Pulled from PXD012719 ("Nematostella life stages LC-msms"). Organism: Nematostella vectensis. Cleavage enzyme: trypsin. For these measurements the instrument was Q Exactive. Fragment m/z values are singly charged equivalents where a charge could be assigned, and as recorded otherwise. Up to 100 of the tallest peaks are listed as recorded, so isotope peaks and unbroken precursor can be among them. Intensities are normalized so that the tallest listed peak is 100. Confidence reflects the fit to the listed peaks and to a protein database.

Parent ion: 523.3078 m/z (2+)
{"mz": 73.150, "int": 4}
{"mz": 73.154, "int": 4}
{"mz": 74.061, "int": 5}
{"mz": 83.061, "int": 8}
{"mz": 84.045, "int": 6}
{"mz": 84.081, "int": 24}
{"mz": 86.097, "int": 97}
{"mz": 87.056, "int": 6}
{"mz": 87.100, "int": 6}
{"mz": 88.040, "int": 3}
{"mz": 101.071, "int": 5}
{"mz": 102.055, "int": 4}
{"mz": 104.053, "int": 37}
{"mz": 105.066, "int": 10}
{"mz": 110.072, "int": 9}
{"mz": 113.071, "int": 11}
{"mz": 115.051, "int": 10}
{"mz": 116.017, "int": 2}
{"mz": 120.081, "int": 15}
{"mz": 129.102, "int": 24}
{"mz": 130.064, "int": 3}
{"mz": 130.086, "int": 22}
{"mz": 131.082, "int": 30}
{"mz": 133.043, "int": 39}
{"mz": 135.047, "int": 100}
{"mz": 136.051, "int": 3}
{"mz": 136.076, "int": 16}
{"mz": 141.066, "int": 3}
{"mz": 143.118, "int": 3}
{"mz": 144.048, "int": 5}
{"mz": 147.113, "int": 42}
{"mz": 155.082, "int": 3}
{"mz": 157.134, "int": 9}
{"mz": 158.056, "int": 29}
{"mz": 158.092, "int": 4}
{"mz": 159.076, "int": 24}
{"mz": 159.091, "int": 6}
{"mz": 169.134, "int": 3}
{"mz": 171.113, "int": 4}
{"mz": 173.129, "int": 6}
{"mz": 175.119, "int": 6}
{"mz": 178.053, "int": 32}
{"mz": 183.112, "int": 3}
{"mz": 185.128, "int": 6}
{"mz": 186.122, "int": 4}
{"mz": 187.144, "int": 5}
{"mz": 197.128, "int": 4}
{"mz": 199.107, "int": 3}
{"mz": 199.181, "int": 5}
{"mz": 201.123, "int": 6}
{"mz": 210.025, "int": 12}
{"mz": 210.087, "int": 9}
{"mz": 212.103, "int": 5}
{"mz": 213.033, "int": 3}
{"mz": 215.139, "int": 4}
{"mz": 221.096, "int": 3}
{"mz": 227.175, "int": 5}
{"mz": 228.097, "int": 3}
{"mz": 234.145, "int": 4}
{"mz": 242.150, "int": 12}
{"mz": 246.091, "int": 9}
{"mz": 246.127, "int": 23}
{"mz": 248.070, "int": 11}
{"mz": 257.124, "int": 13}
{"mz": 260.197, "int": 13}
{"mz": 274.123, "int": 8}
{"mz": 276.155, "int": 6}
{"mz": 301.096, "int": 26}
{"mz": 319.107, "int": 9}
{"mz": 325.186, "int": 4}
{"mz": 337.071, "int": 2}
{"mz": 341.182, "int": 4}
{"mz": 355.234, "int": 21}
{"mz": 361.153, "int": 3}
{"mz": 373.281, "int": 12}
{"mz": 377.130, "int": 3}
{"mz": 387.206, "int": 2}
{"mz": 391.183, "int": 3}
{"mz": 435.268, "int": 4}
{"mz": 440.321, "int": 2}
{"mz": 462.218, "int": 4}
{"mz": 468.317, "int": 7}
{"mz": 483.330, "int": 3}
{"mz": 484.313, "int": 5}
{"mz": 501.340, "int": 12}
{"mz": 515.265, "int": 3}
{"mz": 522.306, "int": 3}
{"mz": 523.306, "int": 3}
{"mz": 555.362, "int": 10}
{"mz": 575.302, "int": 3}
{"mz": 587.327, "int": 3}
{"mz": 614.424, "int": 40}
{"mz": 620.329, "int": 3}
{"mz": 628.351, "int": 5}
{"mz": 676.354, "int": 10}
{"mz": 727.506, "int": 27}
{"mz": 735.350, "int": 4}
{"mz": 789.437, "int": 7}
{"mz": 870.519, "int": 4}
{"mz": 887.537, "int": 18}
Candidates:
#1 ASC[Carbamidomethyl]ILQLIK: 0.99
Modified residues: carbamidomethylation on C3; Chemical formula: C46H84N12O13S; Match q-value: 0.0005; Source protein: AP-3 complex subunit delta (NEMVEDRAFT_v1g114271, A7SDJ0); Location: 563-571; Protein's organism: Nematostella vectensis; Neutral mass: 1044.601 Da
Peak labels:
147.11: y(1) +K
260.20: y(2) +I
373.28: y(3) +L
501.34: y(4) +Q
614.42: y(5) +L
727.51: y(6) +I
887.54: y(7) +C[Carbamidomethyl]
159.08: b(2) +AS
319.11: b(3) +C[Carbamidomethyl]
129.10: y(1)-18
130.09: y(1)-17
483.33: y(4)-18
484.31: y(4)-17
870.52: y(7)-17
141.07: b(2)-18
301.10: b(3)-18
131.08: a(2)
523.31: p^2
355.23: internal ILQ
361.15: internal SC[Carbamidomethyl]I
387.21: internal C[Carbamidomethyl]IL
468.32: internal ILQL
515.27: internal C[Carbamidomethyl]ILQ
84.05: immonium Q-17
84.08: immonium K-17
86.10: immonium L/I
101.07: immonium Q
133.04: immonium C(cam)
87.10: immonium L/I M+1